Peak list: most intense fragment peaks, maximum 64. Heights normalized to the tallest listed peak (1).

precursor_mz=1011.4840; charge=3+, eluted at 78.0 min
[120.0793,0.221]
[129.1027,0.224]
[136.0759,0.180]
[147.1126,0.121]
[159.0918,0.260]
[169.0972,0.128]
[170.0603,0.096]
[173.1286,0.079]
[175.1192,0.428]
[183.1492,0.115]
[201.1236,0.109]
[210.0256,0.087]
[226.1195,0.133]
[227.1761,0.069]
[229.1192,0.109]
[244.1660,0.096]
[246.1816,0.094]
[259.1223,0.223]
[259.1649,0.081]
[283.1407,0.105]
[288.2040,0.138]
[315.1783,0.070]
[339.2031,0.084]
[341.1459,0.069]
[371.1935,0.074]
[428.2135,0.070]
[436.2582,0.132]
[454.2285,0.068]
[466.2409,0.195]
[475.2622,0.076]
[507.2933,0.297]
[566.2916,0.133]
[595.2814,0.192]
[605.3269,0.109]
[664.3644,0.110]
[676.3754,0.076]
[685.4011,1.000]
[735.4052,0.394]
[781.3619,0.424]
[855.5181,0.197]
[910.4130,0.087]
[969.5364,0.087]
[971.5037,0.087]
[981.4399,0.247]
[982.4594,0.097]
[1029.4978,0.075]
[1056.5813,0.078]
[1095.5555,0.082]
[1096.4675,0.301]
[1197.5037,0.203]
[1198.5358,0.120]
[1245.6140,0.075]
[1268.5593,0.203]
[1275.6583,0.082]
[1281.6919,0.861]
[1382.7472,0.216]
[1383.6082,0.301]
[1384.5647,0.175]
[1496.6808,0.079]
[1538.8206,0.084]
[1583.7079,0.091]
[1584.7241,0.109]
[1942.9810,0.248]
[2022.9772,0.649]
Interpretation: VEPAGPIAPGQTVTMSIDATDAEWEYQR
Assignment confidence: 99%
PTMs: none | Elemental formula: C132H202N34O46S | Backbone bonds with an ion: 16 of 27 | From protein: Methane monooxygenase (MELA_02441, A0A564ZMG2) | Residues: 338-365 | Organism: Candidatus Methylomirabilis | Precursor neutral mass: 3031.430 Da | Order not shown by the fragments: V1-E2, P3-G5, P6-I7, P9-M15, Y26-Q27
What each peak is:
175.1192: y1
466.2409: y3
595.2814: y4
781.3619: y5
910.4130: y6
981.4399: y7
1096.4675: y8
1197.5037: y9
1268.5593: y10
1383.6082: y11
1496.6808: y12
1583.7079: y13
229.1192: b2
454.2285: b5
664.3644: b7
735.4052: b8
201.1236: a2
226.1195: internal PAG
283.1407: internal PGQ
339.2031: internal AGPI
436.2582: internal PAGPI
507.2933: internal PAGPIA
136.0759: Y immonium
159.0918: W immonium
1584.7241: y13 M+1

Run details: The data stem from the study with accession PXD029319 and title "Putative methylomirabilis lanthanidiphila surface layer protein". organism=Candidatus Methylomirabilis lanthanidiphila. Protease used: trypsin. The data come from Q Exactive.